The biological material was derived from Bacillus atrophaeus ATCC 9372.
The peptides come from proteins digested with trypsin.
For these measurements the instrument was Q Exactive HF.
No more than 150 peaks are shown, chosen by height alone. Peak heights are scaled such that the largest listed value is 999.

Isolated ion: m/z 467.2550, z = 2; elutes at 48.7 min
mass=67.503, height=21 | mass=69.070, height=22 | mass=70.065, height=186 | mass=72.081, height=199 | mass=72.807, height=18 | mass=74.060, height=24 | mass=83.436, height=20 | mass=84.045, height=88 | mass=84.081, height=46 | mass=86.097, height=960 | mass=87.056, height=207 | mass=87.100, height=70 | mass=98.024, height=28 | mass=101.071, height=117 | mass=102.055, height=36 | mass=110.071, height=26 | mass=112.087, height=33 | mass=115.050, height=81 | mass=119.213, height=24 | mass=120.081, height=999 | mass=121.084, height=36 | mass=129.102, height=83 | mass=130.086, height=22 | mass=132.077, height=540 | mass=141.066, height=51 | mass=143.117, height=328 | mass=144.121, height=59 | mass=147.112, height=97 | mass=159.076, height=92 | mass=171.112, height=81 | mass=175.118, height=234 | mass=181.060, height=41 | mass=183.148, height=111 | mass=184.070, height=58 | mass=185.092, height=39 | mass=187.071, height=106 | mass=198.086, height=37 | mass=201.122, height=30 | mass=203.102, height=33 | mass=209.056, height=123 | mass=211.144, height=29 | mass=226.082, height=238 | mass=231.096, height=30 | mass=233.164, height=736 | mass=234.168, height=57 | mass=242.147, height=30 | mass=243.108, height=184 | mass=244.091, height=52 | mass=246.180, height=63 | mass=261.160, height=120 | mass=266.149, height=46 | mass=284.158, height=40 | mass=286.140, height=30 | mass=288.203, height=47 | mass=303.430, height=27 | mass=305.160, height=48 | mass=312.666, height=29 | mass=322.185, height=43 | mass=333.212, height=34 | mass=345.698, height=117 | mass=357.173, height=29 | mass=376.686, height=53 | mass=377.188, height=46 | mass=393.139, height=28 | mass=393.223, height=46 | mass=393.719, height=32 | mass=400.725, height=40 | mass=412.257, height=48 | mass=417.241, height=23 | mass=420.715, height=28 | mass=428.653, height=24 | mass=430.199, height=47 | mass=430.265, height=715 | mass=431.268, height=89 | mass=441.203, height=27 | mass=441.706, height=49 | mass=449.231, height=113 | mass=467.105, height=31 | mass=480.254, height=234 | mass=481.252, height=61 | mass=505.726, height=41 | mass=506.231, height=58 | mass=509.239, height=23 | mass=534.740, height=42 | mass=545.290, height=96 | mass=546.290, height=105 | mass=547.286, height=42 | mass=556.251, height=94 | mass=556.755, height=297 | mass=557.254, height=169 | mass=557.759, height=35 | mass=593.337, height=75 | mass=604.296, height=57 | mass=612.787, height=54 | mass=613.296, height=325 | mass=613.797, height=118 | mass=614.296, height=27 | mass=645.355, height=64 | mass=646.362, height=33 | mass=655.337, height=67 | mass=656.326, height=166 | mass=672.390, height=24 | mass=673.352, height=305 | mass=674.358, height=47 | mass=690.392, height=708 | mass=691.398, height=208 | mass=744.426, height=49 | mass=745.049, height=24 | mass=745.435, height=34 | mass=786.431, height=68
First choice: FLQDPSVK (confidence 99%)
Formula: C43H68N10O13
Theoretical neutral mass: 932.4967 Da
Intensity explained: 46%
Backbone bonds with an ion: 7 of 7
Protein: Catalase (BATR1942_17545, A0ABM5M350)
Residues: 103-110
Species: Bacillus atrophaeus
Neutral mass: 932.495 Da
Residues the ladder does not order: none
Ions assigned: 120.081 is imm(F); 86.097 is imm(L/I); 233.164 is a2; 430.265 is y4; 673.352 is y6; 72.081 is imm(V); 70.065 is imm(P); 656.326 is y6-NH3; 261.160 is b2; 101.071 is imm(Q); 147.112 is y1; 545.290 is y5; 431.268 is y4 M+1; 84.045 is imm(Q-NH3); 129.102 is y1-H2O; 87.100 is imm(L/I) M+1; 786.431 is y7; 655.337 is y6-H2O; 246.180 is y2; 234.168 is a2 M+1; 244.091 is int(QD); 412.257 is y4-H2O; 674.358 is y6 M+1; 266.149 is int(PSV-H2O); 84.081 is imm(K-NH3); 284.158 is int(PSV); 185.092 is int(PS); 121.084 is imm(F) M+1; 333.212 is y3; 393.719 is y7^2; 242.147 is int(LQ); 357.173 is int(LQD); 130.086 is y1-NH3
Looks chimeric with: GEVVEELR, charge 2, m/z 465.75; its peaks: 175.118 is y1; 187.071 is b2; 286.140 is b3; 288.203 is y2; 417.241 is y3; 645.355 is y5; 744.426 is y6